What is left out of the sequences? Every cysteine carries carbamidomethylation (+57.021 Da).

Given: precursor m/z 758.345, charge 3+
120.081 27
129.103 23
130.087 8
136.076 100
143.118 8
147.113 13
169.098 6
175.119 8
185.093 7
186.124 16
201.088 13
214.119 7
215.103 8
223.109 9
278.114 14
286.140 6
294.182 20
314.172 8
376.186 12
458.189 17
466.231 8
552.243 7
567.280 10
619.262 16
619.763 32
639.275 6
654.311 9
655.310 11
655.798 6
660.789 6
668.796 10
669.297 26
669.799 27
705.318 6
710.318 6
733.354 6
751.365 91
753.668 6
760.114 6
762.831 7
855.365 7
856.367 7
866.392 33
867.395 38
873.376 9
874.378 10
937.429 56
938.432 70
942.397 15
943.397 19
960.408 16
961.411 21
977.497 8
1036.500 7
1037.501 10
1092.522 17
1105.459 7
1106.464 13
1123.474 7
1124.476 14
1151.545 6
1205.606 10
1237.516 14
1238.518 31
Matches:
1) VDAEHSSFSYNVADPSTGDFK 0.99
Modifications: none
Calculated mass: 2271.9920 Da
Matched intensity: 59%
Cleavages seen: 16 of 20
From protein: Putative cuticle protein (BmorCPR58, C0H6Q0)
Protein's organism: Bombyx mori
Order not shown by the fragments: V1-D2, E4-H5, S7-F8, G18-D19
Peaks accounted for:
120.081 27 imm. F
129.103 23 y1-H2O
130.087 8 y1-NH3
136.076 100 imm. Y
143.118 8 ?
147.113 13 y1
169.098 6 ?
175.119 8 ?
185.093 7 int PS
186.124 16 int NV-CO
201.088 13 int AE
214.119 7 int NV
215.103 8 b2
223.109 9 ?
278.114 14 int YN
286.140 6 b3
294.182 20 y2
314.172 8 ?
376.186 12 y7^2+
458.189 17 int PSTGD
466.231 8 y4
552.243 7 b5
567.280 10 y5
619.262 16 b11^2+
619.763 32 ?
639.275 6 b6
654.311 9 y6
655.310 11 ?
655.798 6 ?
660.789 6 ?
668.796 10 b12^2+
669.297 26 ?
669.799 27 ?
705.318 6 ?
710.318 6 ?
733.354 6 y7-H2O
751.365 91 y7
753.668 6 ?
760.114 6 ?
762.831 7 ?
855.365 7 b8-H2O
856.367 7 b8-H2O isotope
866.392 33 y8
867.395 38 ?
873.376 9 b8
874.378 10 ?
937.429 56 y9
938.432 70 ?
942.397 15 b9-H2O
943.397 19 ?
960.408 16 b9
961.411 21 ?
977.497 8 ?
1036.500 7 y10
1037.501 10 ?
1092.522 17 ?
1105.459 7 b10-H2O
1106.464 13 ?
1123.474 7 b10
1124.476 14 ?
1151.545 6 ?
1205.606 10 ?
1237.516 14 b11
1238.518 31 ?

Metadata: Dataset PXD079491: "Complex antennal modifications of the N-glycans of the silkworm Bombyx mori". Sample source (organism): Bombyx mori. The sample: extract: HILIC glycopeptide enrichment, trypsin in-solution digest. The digestion used trypsin. MS/MS on Q Exactive HF, fragmentation by HCD.